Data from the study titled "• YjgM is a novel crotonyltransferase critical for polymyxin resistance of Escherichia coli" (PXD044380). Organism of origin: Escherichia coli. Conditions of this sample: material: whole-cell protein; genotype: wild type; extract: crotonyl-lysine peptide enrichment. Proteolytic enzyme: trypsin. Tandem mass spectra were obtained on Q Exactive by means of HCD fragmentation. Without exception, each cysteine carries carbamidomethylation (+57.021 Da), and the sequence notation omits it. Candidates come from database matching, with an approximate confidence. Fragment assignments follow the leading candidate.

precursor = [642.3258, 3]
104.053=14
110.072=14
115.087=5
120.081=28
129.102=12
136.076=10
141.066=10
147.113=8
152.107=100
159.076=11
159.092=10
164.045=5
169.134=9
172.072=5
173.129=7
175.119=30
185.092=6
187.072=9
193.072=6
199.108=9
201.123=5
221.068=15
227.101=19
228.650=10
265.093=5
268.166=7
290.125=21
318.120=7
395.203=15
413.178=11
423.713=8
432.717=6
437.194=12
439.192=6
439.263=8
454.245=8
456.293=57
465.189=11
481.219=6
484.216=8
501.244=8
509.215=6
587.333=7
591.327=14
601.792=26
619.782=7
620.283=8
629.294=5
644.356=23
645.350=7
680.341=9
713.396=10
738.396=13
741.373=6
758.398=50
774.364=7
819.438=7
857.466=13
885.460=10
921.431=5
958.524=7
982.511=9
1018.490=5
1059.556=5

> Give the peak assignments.
175.12 is y1 +R, 456.29 is y4 +PAL, 228.65 is y4(2+), 587.33 is y5 +M, 644.36 is y6 +G, 758.40 is y7 +N, 857.47 is y8 +V, 958.52 is y9 +T, 1059.56 is y10 +T, 187.07 is b2 +AD, 439.26 is y4-NH3, 741.37 is y7-NH3, 159.08 is a2, 454.25 is internal-WAK[Crotonyl], 484.22 is internal-PEWA, 680.34 is internal-PEWAK[Crotonyl], 104.05 is imm M, 159.09 is imm W

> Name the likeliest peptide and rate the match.
ADPEWAK[Crotonyl]TTVNGMPALR
ID confidence: almost certain, 99%
Alternatives: -

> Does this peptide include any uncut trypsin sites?
Zero.